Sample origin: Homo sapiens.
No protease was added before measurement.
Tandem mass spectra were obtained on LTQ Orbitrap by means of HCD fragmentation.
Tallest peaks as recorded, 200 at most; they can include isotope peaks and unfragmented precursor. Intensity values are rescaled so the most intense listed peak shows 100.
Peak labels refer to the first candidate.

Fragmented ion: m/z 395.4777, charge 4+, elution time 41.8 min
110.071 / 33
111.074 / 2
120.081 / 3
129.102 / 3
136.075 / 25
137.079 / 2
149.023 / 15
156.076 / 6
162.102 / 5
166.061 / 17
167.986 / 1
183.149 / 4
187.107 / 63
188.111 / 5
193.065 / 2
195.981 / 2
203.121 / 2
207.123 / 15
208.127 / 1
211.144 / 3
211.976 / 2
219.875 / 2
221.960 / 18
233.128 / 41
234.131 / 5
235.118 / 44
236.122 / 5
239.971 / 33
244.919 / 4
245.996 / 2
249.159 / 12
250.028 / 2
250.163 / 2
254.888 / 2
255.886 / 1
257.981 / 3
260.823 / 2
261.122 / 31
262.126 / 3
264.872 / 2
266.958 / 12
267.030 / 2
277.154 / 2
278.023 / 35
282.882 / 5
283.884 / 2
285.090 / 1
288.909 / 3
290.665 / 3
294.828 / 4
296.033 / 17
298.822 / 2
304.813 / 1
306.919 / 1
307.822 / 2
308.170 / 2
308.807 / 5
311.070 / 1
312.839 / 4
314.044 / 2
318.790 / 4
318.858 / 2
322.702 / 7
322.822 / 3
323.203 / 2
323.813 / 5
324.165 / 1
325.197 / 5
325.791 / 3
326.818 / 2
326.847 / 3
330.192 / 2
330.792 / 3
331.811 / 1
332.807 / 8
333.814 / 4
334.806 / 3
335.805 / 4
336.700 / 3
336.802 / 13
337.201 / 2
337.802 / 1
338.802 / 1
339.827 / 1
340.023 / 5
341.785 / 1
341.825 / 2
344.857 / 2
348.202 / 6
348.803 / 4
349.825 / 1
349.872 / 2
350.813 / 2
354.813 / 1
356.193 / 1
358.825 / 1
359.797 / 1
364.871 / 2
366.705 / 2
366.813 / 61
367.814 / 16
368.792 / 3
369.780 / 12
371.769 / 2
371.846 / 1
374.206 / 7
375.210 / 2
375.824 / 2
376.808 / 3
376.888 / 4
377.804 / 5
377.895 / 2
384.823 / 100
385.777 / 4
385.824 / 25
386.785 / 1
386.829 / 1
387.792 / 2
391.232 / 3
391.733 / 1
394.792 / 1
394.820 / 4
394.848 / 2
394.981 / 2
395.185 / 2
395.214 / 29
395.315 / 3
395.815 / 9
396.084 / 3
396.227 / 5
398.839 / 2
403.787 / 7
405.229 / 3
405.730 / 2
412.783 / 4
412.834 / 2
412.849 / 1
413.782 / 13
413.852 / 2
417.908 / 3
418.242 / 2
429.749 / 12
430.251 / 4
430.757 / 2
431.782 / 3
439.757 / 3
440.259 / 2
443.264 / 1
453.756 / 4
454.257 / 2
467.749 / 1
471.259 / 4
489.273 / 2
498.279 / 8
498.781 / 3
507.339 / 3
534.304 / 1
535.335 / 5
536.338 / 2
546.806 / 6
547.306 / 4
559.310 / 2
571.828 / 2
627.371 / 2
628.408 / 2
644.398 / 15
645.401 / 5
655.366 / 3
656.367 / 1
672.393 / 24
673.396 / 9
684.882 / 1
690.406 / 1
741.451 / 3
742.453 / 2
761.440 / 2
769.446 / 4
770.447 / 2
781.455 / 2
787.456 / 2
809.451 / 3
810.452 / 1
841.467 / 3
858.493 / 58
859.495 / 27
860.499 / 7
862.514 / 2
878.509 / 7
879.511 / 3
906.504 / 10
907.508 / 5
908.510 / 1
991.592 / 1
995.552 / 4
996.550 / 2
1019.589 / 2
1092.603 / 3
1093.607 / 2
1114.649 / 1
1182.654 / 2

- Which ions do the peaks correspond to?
  187.107,y2
324.165,y3
534.304,y5
690.406,y6
761.440,y7
858.493,y8
429.749,y8^2+
995.552,y9
498.279,y9^2+
1092.603,y10
546.806,y10^2+
364.871,y10^3+
684.882,y12^2+
489.273,y13^3+
211.144,b2
374.206,b3
571.828,b10^2+
841.467,y8-17
356.193,b3-18
183.149,a2
325.197,internal PAR
348.202,internal LPH
471.259,internal PYLP
535.335,internal PARPL
559.310,internal PHPAR
672.393,internal PARPLH
110.071,H immonium
136.075,Y immonium
111.074,H immonium M+1
137.079,Y immonium M+1
188.111,y2 M+1
375.210,b3 M+1
430.251,y8^2+ M+1
498.781,y9^2+ M+1
536.338,internal PARPL M+1
547.306,y10^2+ M+1
673.396,internal PARPLH M+1
859.495,y8 M+1
860.499,y8 M+2
996.550,y9 M+1
1093.607,y10 M+1

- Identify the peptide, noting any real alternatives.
  LPYLPHPARPLHPA
How sure: 99%
Not ruled out: none

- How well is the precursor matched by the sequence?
  Calculated m/z: 395.4780; error: -0.9 ppm.

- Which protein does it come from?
  Taperin (TPRN, Q4KMQ1), residues 472 to 485.

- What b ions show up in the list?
  b2, b3 and b10.